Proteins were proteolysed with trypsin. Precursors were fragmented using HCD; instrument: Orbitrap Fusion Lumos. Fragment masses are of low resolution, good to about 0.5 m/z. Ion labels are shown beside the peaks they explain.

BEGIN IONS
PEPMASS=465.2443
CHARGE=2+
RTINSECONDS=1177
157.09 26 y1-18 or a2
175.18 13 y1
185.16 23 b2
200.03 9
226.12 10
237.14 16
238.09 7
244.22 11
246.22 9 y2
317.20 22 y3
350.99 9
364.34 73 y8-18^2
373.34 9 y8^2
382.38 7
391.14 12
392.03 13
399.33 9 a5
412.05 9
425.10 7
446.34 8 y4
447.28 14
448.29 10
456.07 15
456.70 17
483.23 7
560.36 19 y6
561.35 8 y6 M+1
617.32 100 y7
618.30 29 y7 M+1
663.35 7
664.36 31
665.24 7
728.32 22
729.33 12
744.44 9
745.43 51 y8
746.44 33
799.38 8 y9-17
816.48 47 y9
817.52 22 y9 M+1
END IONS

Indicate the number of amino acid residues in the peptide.
It contains 10 residues.

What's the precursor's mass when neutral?
(m/z − 1.00728) × 2 = 928.474 Da.

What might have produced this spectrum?
IAQGGGEAAR (confidence 99%)

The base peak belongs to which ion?
mz=617.32; ion=y7; description=the last 7 residues (GGGEAAR), charge 1+

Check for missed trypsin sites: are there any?
There are none.

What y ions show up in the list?
y1, y2, y3, y4, y6, y7, y8 and y9.